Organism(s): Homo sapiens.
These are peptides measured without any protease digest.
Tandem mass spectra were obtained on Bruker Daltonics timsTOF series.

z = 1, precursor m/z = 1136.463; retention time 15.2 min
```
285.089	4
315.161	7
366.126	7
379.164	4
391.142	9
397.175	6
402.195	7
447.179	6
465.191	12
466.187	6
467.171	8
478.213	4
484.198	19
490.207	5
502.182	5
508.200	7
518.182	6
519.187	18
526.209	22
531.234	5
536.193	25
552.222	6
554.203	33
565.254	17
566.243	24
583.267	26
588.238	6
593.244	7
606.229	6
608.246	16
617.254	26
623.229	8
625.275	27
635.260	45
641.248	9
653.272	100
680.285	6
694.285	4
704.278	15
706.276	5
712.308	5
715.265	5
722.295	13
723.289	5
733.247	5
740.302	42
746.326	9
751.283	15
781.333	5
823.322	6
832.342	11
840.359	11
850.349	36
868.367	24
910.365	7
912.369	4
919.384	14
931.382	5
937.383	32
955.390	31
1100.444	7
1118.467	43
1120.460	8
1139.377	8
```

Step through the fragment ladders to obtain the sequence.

The precursor at m/z 1136.463 with charge 1+ has a neutral mass of 1135.456 Da.

Take water plus a proton (19.018) as the start and read the y series from the C-terminus:
y? 484.198: +465.180 = a gap, not read here
y? 583.267: +99.069 = V
y? 746.326: +163.059 = Y
Difference between MH+ and the last y ion: 390.14 = a gap, not read here

b-ion series, N-terminus onward, starting at 1.007 (a proton):
b? 391.142: +390.135 = a gap, not read here
b? 554.203: +163.061 = Y
b? 653.272: +99.069 = V
b? 740.302: +87.030 = S
b? 868.367: +128.065 = Q
b? 955.390: +87.023 = S
Remaining mass between the last b ion and MH+ - H2O: 163.06 = Y

Together the steps give {390.135}YVSQSY, with each open stretch written as its mass.

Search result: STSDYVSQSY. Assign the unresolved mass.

STSD weighs 390.139, for the gap of 390.135.
Total: 1135.467 Da calculated, 1135.456 Da from the precursor.

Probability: 99%
Annotated peaks:
315.161,internal VSQ
366.126,internal SDY
391.142,b4
402.195,internal VSQS
465.191,internal SDYV
466.187,y4-H2O
467.171,internal TSDY
484.198,y4
526.209,a5
536.193,b5-H2O
554.203,b5
565.254,y5-H2O
566.243,y5-NH3
583.267,y5
625.275,a6
635.260,b6-H2O
653.272,b6
712.308,a7
722.295,b7-H2O
723.289,b7-H2O isotope
740.302,b7
746.326,y6
840.359,a8
850.349,b8-H2O
868.367,b8
937.383,b9-H2O
955.390,b9